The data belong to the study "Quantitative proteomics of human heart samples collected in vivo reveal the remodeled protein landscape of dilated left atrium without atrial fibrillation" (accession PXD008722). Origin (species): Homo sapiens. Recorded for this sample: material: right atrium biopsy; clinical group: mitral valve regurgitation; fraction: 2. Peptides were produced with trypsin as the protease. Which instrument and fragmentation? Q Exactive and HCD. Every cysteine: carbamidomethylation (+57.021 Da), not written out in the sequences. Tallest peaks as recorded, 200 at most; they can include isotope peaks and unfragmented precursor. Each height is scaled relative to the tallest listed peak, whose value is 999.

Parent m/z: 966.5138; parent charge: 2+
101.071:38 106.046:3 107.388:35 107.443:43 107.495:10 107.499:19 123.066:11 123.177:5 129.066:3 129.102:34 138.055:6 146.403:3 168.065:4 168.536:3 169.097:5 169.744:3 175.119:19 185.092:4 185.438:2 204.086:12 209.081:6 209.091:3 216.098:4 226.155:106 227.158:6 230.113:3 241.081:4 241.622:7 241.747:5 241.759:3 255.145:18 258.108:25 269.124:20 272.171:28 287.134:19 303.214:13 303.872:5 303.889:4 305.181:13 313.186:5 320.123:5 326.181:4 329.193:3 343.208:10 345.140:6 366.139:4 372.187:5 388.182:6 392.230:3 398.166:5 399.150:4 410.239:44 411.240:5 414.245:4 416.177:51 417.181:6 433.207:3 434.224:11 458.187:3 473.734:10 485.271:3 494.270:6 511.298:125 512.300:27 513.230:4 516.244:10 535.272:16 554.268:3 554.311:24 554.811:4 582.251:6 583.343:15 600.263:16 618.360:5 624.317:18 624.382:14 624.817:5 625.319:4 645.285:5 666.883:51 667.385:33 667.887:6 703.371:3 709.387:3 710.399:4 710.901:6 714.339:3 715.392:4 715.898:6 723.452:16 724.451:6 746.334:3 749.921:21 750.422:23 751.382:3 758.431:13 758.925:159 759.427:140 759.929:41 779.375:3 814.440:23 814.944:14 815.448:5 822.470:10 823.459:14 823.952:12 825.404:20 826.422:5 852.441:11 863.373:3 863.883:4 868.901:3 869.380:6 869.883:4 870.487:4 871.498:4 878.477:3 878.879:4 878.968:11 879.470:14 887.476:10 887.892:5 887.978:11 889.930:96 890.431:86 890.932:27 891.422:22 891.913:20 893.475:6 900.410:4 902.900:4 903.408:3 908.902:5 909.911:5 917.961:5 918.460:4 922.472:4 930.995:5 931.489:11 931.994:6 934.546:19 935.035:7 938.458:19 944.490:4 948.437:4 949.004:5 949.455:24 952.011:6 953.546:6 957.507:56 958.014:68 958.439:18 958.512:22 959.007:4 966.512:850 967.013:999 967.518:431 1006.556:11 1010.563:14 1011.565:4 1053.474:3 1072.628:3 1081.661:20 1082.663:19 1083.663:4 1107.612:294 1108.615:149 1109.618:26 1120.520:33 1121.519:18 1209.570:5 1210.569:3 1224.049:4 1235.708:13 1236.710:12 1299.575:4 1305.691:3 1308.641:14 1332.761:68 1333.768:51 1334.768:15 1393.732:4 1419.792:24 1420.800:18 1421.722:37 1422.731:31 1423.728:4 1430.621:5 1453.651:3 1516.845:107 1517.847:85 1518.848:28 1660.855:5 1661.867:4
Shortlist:
  ASQEPSPKPGTEVIPAAPR (99%)
Chemical formula: C84H138N24O28
Monoisotopic mass: 1931.0112 Da
Explained intensity: 82%
Backbone bonds with an ion: 17 of 18
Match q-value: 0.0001
Source protein: FLYWCH family member 2 (FLYWCH2, Q96CP2)
Residues: 16-34
Organism: Homo sapiens
Precursor neutral mass: 1931.013 Da
Residues the ladder does not order: T11-E12
Peak assignments: {"101.07": "imm(Q)", "169.10": "internal PA", "175.12": "y1", "185.09": "internal PS", "216.10": "internal SQ", "226.16": "internal PK", "227.16": "internal PK isotope", "230.11": "internal QE-CO", "255.15": "y2-NH3", "258.11": "internal QE", "269.12": "b3-H2O", "272.17": "y2", "287.13": "b3", "313.19": "internal SPK", "326.18": "y3-NH3", "343.21": "y3", "345.14": "internal SQE", "388.18": "a4", "398.17": "b4-H2O", "399.15": "b4-NH3", "410.24": "internal PSPK", "411.24": "internal PSPK isotope", "414.25": "y4", "416.18": "b4", "417.18": "b4 isotope", "494.27": "y5-NH3", "511.30": "y5", "512.30": "y5 isotope", "513.23": "b5", "554.31": "y11(2+)", "554.81": "y11(2+) isotope", "582.25": "b6-H2O", "600.26": "b6", "618.36": "y12(2+)", "624.38": "y6", "666.88": "y13(2+)", "667.39": "y13(2+) isotope", "667.89": "y13(2+) 2nd isotope", "710.40": "y14(2+)", "710.90": "y14(2+) isotope", "723.45": "y7", "724.45": "y7 isotope", "749.92": "y15-H2O(2+)", "750.42": "y15-H2O(2+) isotope", "751.38": "b15-NH3(2+)", "758.93": "y15(2+)", "759.43": "y15(2+) isotope", "759.93": "y15(2+) 2nd isotope", "814.44": "y16-H2O(2+)", "814.94": "y16-H2O(2+) isotope", "815.45": "y16-H2O(2+) 2nd isotope", "825.40": "b8", "878.48": "y17-H2O(2+)", "878.97": "y17-NH3(2+)", "879.47": "y17-NH3(2+) isotope", "887.48": "y17(2+)", "887.98": "y17(2+) isotope", "931.00": "y18(2+)", "931.49": "y18(2+) isotope", "931.99": "y18(2+) 2nd isotope", "953.55": "y9", "957.51": "precursor-H2O(2+)", "958.01": "precursor-H2O(2+) isotope", "958.51": "precursor-H2O(2+) 2nd isotope", "959.01": "precursor-H2O(2+) 3rd isotope", "966.51": "precursor(2+)", "967.01": "precursor(2+) isotope", "967.52": "precursor(2+) 2nd isotope", "1010.56": "y10", "1011.57": "y10 isotope", "1107.61": "y11", "1108.62": "y11 isotope", "1109.62": "y11 2nd isotope", "1209.57": "b12", "1210.57": "b12 isotope", "1235.71": "y12", "1236.71": "y12 isotope", "1308.64": "b13", "1332.76": "y13", "1333.77": "y13 isotope", "1334.77": "y13 2nd isotope", "1393.73": "a14", "1419.79": "y14", "1420.80": "y14 isotope", "1421.72": "b14", "1422.73": "b14 isotope", "1423.73": "b14 2nd isotope", "1516.85": "y15", "1517.85": "y15 isotope", "1518.85": "y15 2nd isotope", "1660.86": "b17", "1661.87": "b17 isotope"}